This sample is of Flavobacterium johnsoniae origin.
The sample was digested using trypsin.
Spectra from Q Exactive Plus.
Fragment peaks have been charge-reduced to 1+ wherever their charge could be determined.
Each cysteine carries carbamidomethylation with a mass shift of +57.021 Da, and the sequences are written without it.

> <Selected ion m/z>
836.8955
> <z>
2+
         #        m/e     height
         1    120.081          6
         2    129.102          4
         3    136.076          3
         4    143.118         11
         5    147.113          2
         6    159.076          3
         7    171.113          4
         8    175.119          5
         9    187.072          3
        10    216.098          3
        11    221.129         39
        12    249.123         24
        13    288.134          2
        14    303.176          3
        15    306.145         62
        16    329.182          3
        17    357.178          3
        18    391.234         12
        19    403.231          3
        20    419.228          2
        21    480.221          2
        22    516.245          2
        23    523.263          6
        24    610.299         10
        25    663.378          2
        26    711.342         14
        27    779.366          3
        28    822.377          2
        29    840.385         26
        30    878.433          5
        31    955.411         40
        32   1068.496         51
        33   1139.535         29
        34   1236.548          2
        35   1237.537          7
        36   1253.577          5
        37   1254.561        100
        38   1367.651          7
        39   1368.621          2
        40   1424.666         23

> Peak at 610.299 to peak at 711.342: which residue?
With a residue mass of 101.048, threonine (T) matches the gap of 101.043.

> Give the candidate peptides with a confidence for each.
TFGIN(+0.98)ALDETSGYQR, probability 99%

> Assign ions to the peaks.
120.081: Imm-F, 136.076: Imm-Y, 143.118: int(GI-CO), 159.076: int(N(+0.98)A-CO), 171.113: int(GI), 175.119: y1, 187.072: int(N(+0.98)A), 221.129: a2, 249.123: b2, 288.134: b3-H2O, 303.176: y2, 306.145: b3, 357.178: int(GIN(+0.98)A), 391.234: a4, 419.228: b4, 516.245: b5-H2O, 523.263: y4, 610.299: y5, 711.342: y6, 822.377: y7-H2O, 840.385: y7, 955.411: y8, 1068.496: y9, 1139.535: y10, 1236.548: y11-H2O, 1237.537: y11-NH3, 1254.561: y11, 1367.651: y12, 1424.666: y13

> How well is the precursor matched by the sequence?
Calculated m/z 836.8943 implies an error of +1.4 ppm.

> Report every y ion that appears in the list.
y1, y2, y4, y5, y6, y7, y8, y9, y10, y11, y12 and y13.